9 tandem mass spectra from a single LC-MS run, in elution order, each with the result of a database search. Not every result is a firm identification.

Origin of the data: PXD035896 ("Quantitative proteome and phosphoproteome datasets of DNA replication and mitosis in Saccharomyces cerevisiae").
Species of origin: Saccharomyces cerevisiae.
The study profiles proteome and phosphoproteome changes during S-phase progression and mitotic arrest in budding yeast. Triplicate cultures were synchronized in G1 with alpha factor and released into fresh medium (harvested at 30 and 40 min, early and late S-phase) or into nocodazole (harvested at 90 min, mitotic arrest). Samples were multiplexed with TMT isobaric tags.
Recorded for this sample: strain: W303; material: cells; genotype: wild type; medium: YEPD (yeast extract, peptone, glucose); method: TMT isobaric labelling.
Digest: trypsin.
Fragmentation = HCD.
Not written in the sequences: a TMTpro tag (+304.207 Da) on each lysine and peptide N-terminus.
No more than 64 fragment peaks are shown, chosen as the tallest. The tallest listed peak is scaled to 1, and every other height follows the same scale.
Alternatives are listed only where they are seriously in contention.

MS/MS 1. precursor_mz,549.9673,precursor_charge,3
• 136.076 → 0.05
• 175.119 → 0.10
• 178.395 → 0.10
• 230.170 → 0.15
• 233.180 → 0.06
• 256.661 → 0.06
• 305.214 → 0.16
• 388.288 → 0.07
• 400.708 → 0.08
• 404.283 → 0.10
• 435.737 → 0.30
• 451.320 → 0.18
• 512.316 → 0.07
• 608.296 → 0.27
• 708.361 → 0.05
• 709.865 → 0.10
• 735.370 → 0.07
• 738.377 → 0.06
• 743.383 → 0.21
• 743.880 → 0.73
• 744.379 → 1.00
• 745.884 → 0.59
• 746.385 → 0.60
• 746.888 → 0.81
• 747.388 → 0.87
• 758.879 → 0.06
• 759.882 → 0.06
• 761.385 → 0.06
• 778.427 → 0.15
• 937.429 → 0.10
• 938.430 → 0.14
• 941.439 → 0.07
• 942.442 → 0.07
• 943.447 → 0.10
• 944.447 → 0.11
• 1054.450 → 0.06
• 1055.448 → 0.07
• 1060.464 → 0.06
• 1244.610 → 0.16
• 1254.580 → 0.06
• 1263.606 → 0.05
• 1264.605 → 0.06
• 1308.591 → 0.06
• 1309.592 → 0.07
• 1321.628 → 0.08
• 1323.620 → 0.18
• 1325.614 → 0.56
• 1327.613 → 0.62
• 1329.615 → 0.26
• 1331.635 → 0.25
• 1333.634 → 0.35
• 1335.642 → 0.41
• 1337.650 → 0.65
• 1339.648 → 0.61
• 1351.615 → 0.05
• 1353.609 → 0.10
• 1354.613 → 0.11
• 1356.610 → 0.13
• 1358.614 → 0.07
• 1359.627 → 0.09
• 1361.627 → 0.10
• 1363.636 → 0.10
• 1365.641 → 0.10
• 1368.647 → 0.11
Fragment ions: -
First choice: no peptide assigned

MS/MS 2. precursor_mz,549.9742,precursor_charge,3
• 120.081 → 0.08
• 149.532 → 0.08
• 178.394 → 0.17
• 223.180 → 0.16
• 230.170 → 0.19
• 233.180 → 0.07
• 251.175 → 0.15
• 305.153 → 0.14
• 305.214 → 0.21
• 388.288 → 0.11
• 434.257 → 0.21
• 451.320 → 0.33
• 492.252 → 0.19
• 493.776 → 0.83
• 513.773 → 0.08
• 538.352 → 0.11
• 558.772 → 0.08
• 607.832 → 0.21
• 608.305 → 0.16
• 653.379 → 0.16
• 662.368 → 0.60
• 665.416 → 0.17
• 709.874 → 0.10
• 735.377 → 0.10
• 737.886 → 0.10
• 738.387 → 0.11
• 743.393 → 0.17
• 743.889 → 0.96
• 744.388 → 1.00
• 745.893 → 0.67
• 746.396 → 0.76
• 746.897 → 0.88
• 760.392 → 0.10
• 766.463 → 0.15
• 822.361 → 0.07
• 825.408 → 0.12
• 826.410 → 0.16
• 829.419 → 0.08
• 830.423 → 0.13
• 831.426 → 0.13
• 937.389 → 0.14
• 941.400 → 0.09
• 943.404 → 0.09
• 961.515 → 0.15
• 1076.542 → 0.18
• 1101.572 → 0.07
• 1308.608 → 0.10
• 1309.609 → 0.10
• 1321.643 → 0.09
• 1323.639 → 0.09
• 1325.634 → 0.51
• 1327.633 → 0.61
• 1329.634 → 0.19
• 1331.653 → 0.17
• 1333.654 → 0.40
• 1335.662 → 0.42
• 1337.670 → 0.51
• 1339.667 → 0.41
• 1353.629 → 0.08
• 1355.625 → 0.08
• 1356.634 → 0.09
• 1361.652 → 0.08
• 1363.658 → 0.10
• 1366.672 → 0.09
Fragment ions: y1 451.32 | y3 665.42 | y6++ 493.78 | y7 1101.57 | y8++ 607.83 | b1 434.26 | b3 662.37 | intact tag 305.21
First choice: EIDALDDVK with a sodium ion in place of a proton (+21.982 Da); the site is not settled, 0.90
Protein: Uncharacterized protein YPL077C (YPL077C, Q02831) | Species: Saccharomyces cerevisiae

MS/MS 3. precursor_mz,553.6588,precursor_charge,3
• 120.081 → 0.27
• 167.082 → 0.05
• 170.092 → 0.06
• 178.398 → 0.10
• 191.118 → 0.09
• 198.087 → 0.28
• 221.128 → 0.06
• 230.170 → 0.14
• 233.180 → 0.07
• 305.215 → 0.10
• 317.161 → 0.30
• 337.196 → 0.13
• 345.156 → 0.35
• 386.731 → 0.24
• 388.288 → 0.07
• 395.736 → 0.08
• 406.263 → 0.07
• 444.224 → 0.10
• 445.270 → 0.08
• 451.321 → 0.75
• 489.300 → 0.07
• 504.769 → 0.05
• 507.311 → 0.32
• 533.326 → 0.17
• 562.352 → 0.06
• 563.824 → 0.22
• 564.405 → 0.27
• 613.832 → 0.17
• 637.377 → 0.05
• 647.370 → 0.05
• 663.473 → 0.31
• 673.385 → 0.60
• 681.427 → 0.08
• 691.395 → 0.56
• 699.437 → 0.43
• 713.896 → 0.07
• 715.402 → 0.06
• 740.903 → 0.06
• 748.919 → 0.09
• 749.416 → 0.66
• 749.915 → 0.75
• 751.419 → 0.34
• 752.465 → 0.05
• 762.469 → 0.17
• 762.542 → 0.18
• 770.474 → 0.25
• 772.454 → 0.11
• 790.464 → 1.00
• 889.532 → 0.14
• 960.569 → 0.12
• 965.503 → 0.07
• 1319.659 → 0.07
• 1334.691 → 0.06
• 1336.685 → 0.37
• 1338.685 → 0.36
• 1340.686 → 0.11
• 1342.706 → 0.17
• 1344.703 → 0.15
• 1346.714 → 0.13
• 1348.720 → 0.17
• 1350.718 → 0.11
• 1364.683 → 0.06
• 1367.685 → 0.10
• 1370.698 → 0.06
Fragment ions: y1 451.32 | y2 564.41 | b1 406.26 | intact tag 305.22
First choice: TREWSMIK, 0.50

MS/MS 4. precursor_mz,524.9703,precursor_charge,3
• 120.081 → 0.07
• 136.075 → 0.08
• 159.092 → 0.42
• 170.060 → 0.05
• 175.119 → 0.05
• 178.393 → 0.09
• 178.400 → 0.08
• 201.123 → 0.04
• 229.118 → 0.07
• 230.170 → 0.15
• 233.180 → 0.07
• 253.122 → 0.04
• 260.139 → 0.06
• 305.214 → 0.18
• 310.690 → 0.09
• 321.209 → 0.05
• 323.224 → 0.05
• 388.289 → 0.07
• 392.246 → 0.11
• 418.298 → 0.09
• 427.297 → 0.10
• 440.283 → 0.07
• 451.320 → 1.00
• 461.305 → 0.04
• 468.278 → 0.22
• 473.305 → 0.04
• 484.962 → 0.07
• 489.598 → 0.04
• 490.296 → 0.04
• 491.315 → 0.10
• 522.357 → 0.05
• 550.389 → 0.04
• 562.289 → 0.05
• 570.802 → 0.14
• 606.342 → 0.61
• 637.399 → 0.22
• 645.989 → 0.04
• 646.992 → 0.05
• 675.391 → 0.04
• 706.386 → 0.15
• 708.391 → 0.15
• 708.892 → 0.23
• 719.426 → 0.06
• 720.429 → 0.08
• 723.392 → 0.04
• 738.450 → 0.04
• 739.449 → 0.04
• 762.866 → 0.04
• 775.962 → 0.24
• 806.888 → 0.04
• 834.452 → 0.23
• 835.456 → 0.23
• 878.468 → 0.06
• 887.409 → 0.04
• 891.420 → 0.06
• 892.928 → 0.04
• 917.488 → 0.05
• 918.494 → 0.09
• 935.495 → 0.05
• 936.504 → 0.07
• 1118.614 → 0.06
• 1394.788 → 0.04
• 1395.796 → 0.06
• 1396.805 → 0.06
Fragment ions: y1 451.32 | y2 637.40 | y3 738.45 | b1 392.25 | b2 491.32 | b3 606.34 | b4 719.43 | b5 834.45 | b6 935.50 | y2-NH3++ 310.69 | y4-H2O 835.46 | b2-H2O 473.31 | b6-H2O 917.49 | internal DL-CO 201.12 | internal DL 229.12 | immonium W 159.09 | intact tag 305.21 | b4 13C 720.43 | y3 13C 739.45 | b6-H2O 13C 918.49 | b6 13C 936.50
First choice: SVDLDTWK selected as M+1, 0.99
Molecular formula: C59[13C]14H116N12[15N]4O21 | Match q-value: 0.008 | Protein: ADP-ribosylation factor GTPase-activating protein effector protein 2 (AGE2, P40529) | Species: Saccharomyces cerevisiae | Order taken from the database: none

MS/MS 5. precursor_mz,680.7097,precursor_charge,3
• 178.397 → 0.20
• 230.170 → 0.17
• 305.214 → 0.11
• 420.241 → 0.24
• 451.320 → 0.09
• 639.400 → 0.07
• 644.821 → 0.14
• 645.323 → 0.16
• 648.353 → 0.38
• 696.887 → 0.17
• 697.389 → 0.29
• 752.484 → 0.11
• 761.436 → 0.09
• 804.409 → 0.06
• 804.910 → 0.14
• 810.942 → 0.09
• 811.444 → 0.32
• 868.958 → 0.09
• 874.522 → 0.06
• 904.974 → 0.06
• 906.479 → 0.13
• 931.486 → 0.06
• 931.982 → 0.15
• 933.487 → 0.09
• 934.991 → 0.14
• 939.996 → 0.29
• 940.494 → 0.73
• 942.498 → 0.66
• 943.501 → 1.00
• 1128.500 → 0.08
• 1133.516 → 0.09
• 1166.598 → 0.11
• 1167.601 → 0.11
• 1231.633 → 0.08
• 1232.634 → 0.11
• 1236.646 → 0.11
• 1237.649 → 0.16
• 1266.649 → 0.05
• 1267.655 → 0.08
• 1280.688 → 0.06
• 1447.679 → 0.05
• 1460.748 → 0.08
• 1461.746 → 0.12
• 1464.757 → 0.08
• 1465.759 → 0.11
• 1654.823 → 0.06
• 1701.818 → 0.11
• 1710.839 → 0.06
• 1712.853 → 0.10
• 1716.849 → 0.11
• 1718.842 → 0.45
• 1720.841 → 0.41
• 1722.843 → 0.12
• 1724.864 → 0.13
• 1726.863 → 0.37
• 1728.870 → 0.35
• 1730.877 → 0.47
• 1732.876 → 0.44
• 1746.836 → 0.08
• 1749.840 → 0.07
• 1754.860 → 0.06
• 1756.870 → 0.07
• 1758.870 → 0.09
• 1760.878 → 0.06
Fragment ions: y1 451.32 | y3 639.40 | y4 752.48 | y7 1166.60 | y9++ 696.89 | y11++ 810.94 | b1 420.24 | b3 648.35 | b4 761.44 | b5 874.52 | intact tag 305.21 | y7 13C 1167.60
First choice: DLDLIYNDLSTK + a sodium ion in place of a proton (+21.982 Da) (site open), 0.40

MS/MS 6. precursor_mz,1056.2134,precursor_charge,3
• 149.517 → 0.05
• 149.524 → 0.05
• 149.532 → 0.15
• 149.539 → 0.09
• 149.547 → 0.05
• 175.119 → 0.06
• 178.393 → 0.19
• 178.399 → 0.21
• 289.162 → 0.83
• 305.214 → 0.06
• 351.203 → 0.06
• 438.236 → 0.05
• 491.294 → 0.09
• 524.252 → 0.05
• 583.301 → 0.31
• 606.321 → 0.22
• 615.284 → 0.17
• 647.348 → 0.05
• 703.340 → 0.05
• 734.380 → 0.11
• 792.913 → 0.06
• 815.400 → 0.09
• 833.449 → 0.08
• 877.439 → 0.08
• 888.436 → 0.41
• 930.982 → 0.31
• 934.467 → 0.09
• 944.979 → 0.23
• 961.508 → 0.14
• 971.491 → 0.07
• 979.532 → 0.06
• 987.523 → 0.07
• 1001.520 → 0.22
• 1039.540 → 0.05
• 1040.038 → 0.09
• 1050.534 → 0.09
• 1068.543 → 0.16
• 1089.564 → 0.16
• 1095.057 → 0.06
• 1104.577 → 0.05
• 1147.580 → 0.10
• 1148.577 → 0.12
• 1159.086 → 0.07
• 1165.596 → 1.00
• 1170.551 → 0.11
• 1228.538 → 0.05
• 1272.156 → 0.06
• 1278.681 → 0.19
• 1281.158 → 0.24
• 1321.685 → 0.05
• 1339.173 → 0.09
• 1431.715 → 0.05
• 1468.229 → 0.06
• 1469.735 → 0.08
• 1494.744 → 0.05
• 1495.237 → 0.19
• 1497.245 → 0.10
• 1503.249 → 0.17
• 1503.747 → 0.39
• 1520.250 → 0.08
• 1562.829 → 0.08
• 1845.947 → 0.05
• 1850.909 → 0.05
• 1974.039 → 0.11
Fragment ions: y1 175.12 | y3 289.16 | y6 615.28 | y8 815.40 | y10 971.49 | y11 1068.54 | y12 1165.60 | y12++ 583.30 | y13 1278.68 | y16 1562.83 | y19++ 934.47 | y21++ 1039.54 | y25++ 1281.16 | b1 491.29 | b2 606.32 | b3 734.38 | b4 833.45 | b5 961.51 | b6 1089.56 | y12-H2O 1147.58 | y12-NH3 1148.58 | y19-NH3 1850.91 | y22-NH3++ 1095.06 | y23-NH3++ 1159.09 | y25-H2O++ 1272.16 | p-NH3+++ 1050.53 | internal PPGV 351.20 | internal PPGVS 438.24 | intact tag 305.21 | y21++ 13C 1040.04
First choice: WDQVQQPLPGEGNILPPGVSLPNDGGR plus a sodium ion in place of a proton (+21.982 Da), site not determined, 0.90
Protein: Small ribosomal subunit protein uS5m (MRPS5, P33759) | Species: Saccharomyces cerevisiae

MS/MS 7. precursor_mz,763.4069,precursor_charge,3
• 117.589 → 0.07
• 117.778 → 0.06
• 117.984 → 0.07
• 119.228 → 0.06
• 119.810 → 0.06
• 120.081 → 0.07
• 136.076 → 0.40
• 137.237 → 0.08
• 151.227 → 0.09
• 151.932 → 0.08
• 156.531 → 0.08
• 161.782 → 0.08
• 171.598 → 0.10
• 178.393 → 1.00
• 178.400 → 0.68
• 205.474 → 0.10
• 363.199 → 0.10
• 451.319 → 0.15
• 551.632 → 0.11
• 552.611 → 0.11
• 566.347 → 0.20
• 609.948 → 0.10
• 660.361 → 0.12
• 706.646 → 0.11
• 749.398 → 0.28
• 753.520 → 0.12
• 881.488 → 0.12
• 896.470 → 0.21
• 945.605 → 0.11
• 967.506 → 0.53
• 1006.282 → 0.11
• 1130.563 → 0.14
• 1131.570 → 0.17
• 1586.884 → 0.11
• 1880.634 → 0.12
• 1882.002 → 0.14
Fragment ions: y1 451.32 | y2 566.35 | y5 881.49 | b4 749.40 | b5 896.47 | b6 967.51 | b7 1130.56 | immonium F 120.08 | immonium Y 136.08 | b7 13C 1131.57
First choice: LDTDFAYLYSDLDK selected as M+1, 0.99
Molecular formula: C93[13C]14H161N17[15N]4O33 | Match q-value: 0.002 | Protein: Lanosterol 14-alpha demethylase CYP51 (ERG11, P10614) | Species: Saccharomyces cerevisiae | Order taken from the database: L1-D4, L8-Y9, S10-L12

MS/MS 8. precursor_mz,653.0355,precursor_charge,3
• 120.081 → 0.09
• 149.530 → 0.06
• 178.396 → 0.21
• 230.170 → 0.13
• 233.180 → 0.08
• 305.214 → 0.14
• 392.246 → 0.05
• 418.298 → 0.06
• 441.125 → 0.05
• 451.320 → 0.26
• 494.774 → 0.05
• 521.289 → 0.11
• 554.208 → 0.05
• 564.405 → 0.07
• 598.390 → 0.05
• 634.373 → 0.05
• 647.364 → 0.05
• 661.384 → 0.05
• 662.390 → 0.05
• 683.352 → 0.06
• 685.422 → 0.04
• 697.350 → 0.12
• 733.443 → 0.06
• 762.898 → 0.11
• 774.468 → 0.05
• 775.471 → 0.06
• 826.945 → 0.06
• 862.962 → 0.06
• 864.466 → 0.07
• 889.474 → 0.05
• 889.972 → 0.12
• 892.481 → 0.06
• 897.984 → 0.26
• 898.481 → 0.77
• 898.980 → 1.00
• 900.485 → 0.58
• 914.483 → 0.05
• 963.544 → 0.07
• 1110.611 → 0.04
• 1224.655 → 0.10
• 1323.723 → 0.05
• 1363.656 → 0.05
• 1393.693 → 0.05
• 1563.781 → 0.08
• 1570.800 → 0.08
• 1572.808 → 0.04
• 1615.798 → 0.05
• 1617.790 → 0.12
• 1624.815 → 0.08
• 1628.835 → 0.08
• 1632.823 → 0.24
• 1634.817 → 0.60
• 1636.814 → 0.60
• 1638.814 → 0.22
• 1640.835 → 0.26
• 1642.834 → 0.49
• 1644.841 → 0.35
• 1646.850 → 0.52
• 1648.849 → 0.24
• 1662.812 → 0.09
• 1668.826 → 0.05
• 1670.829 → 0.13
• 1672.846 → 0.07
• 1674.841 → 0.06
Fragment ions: y1 451.32 | y2 564.41 | y5 963.54 | y6 1110.61 | y7 1224.66 | y8 1323.72 | b1 392.25 | b2 521.29 | b3 634.37 | b4 733.44 | b9 1393.69 | p-NH3+++ 647.36 | immonium F 120.08 | intact tag 305.21
First choice: SELVNFFTELK and a sodium ion in place of a proton (+21.982 Da), position not fixed by the fragments, 0.40

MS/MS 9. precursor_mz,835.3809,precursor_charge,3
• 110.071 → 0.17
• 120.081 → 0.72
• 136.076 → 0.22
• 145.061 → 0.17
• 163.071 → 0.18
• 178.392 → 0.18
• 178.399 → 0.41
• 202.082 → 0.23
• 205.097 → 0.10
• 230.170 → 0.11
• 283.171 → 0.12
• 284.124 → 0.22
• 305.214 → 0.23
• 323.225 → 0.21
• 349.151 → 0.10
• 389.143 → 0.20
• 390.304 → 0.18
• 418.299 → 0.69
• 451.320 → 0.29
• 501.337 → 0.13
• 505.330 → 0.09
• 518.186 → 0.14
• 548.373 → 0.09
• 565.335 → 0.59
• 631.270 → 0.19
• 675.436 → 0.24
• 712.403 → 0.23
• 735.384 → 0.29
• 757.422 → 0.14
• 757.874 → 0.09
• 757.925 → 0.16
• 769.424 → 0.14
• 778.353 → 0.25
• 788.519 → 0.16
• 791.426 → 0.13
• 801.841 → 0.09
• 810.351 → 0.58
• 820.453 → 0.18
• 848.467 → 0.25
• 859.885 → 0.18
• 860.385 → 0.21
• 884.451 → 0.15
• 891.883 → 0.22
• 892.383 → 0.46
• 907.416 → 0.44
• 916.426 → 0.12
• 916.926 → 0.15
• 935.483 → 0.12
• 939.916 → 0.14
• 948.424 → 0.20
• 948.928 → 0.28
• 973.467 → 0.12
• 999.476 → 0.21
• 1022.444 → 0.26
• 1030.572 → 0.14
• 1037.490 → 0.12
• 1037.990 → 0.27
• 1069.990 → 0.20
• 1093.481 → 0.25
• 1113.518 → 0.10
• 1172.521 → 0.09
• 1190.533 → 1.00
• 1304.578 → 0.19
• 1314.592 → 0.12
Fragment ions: -
First choice: none found